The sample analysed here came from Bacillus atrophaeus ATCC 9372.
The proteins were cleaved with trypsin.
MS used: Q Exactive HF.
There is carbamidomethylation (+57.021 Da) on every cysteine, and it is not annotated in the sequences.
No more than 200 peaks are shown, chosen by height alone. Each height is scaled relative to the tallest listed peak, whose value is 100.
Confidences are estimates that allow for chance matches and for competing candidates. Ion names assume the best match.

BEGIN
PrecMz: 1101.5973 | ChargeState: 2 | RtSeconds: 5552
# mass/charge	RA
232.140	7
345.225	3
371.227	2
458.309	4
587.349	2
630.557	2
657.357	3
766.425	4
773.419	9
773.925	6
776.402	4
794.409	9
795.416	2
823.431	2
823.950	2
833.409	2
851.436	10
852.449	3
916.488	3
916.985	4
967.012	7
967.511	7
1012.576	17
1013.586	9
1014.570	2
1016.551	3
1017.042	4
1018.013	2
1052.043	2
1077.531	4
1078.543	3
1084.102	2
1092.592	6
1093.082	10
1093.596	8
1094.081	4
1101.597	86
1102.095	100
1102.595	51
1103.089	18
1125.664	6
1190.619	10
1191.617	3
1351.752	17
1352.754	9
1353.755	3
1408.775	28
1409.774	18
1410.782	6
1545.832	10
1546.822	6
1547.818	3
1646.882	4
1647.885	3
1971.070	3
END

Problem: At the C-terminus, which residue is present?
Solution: Arginine, written R.

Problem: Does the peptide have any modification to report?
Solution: Negative.

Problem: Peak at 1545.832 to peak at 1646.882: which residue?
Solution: The difference is 101.050, which corresponds to threonine (T), residue mass 101.048.

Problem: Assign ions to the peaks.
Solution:
  232.140 y2 +GR
  345.225 y3 +I
  458.309 y4 +L
  587.349 y5 +E
  1012.576 y9
  1125.664 y10 +L
  1351.752 y12 +PE
  1408.775 y13 +G
  1545.832 y14 +H
  773.419 y14++
  1646.882 y15 +T
  823.950 y15++
  916.488 y17++ +GQ
  967.012 y18++ +T
  1016.551 y19++ +V
  1052.043 y20++ +A
  371.227 b4
  657.357 b7 +GQT
  794.409 b8 +H
  851.436 b9 +G
  1077.531 b11 +PE
  1190.619 b12 +L
  1971.070 b19
  776.402 b8-H2O
  766.425 a8
  1092.592 parent-H2O++
  1093.082 parent-NH3++
  1101.597 parent++
  773.925 y14++ isotope
  795.416 b8 isotope
  916.985 y17++ isotope
  967.511 y18++ isotope
  1013.586 y9 isotope
  1078.543 b11 isotope
  1102.095 parent++ isotope
  1102.595 parent++ 2nd isotope
  1103.089 parent++ 3rd isotope
  1191.617 b12 isotope
  1352.754 y12 isotope
  1353.755 y12 2nd isotope
  1409.774 y13 isotope
  1410.782 y13 2nd isotope
  1546.822 y14 isotope
  1547.818 y14 2nd isotope
  1647.885 y15 isotope

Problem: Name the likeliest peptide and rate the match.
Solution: VAVTGQTHGPELPQSIELIGR (99%)

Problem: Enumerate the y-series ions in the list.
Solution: y2, y3, y4, y5, y9, y10, y12, y13, y14, y15, y17, y18, y19 and y20.

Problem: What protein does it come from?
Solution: Glutamate--tRNA ligase (gltX, A0ABN3ZL38), residues 453 to 473.

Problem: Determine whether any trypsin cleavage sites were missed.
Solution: None present.

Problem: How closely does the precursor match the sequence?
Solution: The calculated value is m/z 1101.5975, and the resulting error is -0.2 ppm.